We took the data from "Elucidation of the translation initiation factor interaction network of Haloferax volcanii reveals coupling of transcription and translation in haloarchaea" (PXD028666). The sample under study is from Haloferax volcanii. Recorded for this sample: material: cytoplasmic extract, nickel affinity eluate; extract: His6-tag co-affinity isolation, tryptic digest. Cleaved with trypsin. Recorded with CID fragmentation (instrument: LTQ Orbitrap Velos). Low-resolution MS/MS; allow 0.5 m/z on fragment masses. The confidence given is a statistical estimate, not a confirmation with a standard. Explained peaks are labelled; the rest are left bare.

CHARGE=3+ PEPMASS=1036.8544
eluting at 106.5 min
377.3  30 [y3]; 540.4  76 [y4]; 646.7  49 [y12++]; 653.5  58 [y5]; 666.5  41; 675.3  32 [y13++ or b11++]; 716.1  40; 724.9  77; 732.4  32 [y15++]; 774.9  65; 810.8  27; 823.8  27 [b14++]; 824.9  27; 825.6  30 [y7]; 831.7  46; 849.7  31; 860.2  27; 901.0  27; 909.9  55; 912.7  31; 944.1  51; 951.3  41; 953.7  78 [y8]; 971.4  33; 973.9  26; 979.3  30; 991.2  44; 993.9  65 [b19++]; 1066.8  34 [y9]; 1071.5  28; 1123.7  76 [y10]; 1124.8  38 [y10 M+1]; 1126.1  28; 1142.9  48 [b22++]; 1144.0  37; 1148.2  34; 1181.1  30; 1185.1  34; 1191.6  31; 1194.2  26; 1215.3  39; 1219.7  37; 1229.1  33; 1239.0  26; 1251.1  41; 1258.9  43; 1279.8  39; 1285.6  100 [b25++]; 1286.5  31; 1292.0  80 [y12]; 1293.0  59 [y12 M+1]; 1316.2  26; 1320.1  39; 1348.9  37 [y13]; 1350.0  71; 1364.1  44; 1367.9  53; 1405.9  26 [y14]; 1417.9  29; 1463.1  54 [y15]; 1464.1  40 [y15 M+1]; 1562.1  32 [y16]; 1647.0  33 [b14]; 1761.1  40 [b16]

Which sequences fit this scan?
* TETDEPREYEVVVVGGGPAGLQTALYTTR (99%)

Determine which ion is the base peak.
mz=1285.6; ion=b25++; description=the first 25 residues (TETDEPREYEVVVVGGGPAGLQTAL), charge 2+

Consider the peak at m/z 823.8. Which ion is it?
m/z 823.8 is labelled b14++, which refers to the first 14 residues (TETDEPREYEVVVV), charge 2+.

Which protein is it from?
NAD(P)/FAD-dependent oxidoreductase (G3A49_08390, A0A8T5CCG4), residues 2 to 30 (shared; other genes: 1).

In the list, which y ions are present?
y3, y4, y5, y7, y8, y9, y10, y12, y13, y14, y15 and y16.